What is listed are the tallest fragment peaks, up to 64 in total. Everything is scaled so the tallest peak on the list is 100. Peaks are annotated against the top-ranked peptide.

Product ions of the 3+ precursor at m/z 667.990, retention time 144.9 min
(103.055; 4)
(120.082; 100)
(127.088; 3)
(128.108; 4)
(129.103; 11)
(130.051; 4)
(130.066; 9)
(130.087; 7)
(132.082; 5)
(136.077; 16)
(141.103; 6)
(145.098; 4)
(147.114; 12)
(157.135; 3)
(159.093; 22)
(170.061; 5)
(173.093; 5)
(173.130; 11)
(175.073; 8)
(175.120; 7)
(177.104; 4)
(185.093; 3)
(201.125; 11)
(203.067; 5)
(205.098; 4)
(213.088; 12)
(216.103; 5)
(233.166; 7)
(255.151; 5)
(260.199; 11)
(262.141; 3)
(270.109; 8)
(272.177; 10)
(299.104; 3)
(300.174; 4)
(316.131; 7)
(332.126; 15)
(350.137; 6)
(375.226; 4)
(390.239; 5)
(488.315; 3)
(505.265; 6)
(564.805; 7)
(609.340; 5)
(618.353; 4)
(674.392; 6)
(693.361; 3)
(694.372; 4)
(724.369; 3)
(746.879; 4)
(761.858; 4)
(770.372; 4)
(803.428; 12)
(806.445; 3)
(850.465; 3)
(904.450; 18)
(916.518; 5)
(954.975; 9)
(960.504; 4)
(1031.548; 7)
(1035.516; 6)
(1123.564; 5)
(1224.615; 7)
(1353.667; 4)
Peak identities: y1 +K (147.114), y2 +D (262.141), y3 +K (390.239), y4 +D (505.265), y5 +I (618.353), y8 +NDL (960.504), y9 +Y (1123.564), y10 +T (1224.615), y11 +E (1353.667), y12^2 +W (770.372), b2 +DS (203.067), b3 +F (350.137), y1-18 (129.103), y1-17 (130.087), y12-17^2 (761.858), b3-18 (332.126), a2 (175.073), internal IW-28 (272.177), internal IW (300.174), internal WE (316.131), imm. F (120.082), imm. Y (136.077), imm. W (159.093)
Best candidate: DSFIWETYNDLIDKDK
Probability correct: 99%
Elemental formula: C91H132N20O31
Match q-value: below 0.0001
Species: Candida albicans
Stretches of unproven order: D1-S2, N9-L11

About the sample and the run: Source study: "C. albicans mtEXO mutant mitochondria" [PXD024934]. Sample from Candida albicans. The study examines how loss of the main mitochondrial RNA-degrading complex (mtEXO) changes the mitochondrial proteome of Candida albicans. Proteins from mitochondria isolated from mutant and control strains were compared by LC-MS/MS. Sample details: material: isolated mitochondria; extract: FASP trypsin digest. Proteins were cut into peptides with trypsin. These are HCD spectra acquired on LTQ Orbitrap Elite.